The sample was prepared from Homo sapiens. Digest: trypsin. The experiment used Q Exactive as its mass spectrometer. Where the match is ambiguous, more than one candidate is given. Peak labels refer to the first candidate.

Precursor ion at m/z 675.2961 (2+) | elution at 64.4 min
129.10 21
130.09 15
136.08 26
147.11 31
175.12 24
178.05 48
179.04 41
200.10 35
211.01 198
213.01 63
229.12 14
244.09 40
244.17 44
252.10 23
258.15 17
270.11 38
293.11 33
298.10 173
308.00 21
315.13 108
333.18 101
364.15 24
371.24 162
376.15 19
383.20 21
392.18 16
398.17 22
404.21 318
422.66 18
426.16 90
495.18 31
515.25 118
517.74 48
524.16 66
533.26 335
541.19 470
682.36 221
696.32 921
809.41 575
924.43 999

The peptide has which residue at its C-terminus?
Lysine (K).

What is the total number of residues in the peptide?
Length: 12 residues.

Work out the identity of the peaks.
- 147.11: y1
- 333.18: y3
- 404.21: y4
- 533.26: y5
- 696.32: y6
- 809.41: y7
- 924.43: y8
- 298.10: b3
- 426.16: b4
- 541.19: b5
- 129.10: y1-H2O
- 130.09: y1-NH3
- 258.15: y2-H2O
- 515.25: y5-H2O
- 517.74: y9-H2O²⁺
- 524.16: b5-NH3
- 270.11: a3
- 398.17: a4
- 200.10: internal AQ
- 229.12: internal DL
- 244.09: internal QD
- 293.11: internal YE
- 315.13: internal DAQ
- 364.15: internal YEA
- 392.18: internal DLY
- 136.08: imm(Y)

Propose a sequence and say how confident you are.
[Gln->pyro-Glu]-QDAQDLYEAGEK, probability 0.99